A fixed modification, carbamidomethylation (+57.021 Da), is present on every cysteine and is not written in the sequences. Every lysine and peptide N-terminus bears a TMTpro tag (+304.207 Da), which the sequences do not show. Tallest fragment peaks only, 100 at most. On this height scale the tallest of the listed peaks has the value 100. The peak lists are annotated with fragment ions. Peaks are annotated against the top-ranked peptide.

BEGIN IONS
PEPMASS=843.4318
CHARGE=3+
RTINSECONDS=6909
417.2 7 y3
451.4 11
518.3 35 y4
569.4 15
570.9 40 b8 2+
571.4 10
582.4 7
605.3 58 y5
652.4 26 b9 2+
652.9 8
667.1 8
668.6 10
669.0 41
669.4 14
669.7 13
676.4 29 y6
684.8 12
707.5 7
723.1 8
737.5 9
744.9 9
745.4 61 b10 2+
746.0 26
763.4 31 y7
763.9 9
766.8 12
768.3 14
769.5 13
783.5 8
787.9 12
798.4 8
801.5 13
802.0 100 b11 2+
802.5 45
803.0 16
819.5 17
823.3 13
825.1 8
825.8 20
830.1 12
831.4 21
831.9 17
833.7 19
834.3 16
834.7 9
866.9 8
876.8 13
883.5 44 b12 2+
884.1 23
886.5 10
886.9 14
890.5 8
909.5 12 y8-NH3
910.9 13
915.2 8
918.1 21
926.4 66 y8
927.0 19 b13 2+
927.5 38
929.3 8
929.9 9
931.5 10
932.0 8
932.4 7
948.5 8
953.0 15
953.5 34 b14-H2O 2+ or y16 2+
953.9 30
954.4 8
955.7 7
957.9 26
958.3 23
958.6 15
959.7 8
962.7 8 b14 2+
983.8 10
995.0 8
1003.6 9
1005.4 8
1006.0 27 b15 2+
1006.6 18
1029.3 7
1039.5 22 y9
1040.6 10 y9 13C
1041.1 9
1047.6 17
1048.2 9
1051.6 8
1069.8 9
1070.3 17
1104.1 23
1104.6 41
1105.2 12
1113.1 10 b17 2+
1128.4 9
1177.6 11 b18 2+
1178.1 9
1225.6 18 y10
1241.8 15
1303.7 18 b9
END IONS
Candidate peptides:
1) AVFFAGNEYWIYSASTLER 99%
PTMs: only the fixed ones
Chemical formula: C113[13C]7H171N25[15N]2O33
Calculated mass: 2527.2708 Da
Matched intensity: 39%
Bonds covered: 11 of 18
Observed mass: 2527.274 Da

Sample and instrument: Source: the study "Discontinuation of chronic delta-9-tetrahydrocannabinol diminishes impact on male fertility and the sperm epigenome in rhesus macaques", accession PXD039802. Organism of origin: Macaca mulatta. Recorded for this sample: run type: fraction series; material: seminal fluid; mixed conditions: pre-THC, moderate THC, heavy THC and post-discontinuation samples plus pooled reference. Proteolysis was carried out with trypsin. The instrument used was Orbitrap Fusion. Fragment tolerance: 0.5 m/z.